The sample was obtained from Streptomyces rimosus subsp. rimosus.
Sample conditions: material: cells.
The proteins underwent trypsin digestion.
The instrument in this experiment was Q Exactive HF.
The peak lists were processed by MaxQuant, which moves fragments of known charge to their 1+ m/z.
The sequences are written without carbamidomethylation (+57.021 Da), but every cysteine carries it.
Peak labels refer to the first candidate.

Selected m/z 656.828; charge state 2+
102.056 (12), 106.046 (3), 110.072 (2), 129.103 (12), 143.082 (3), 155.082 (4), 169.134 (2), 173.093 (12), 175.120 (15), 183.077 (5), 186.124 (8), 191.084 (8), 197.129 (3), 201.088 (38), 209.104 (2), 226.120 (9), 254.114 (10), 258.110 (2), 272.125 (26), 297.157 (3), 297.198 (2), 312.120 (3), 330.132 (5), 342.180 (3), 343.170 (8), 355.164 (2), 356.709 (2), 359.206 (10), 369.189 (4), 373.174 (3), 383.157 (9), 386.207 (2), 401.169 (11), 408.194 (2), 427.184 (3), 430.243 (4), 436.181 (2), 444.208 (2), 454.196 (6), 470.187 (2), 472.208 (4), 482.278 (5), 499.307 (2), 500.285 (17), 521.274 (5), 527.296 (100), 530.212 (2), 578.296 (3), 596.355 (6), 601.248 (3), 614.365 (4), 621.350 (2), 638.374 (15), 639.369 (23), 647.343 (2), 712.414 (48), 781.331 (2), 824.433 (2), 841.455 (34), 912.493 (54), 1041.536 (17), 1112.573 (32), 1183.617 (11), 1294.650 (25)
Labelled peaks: 102.06 a1, 143.08 int AA, 173.09 a2, 175.12 y1, 183.08 b2-H2O, 186.12 int GK, 201.09 b2, 254.11 b3-H2O, 258.11 int AEG, 272.13 b3, 312.12 int EAE-H2O, 330.13 int EAE, 342.18 y3-NH3, 356.71 y7^2+, 359.21 y3, 373.17 a4, 383.16 b4-H2O, 386.21 int AEGK, 401.17 b4, 430.24 y4, 444.21 a5, 454.20 b5-H2O, 472.21 b5, 521.27 y10^2+, 527.30 y5, 601.25 b6, 712.41 y7, 824.43 y8-NH3, 841.46 y8, 912.49 y9, 1041.54 y10, 1112.57 y11, 1183.62 y12
Best match: EAAEAEGKPAPSR
How sure: firm
Close rivals: n/a
Modifications: none
Formula: C54H89N17O21
Bond coverage: 10 of 12
From protein: Transcription termination/antitermination protein NusG (nusG, A0ABY3Z3M6)
Position in protein: 225-237
Organism: Streptomyces rimosus
Observed mass: 1311.641 Da
Order not shown by the fragments: G7-K8, P11-S12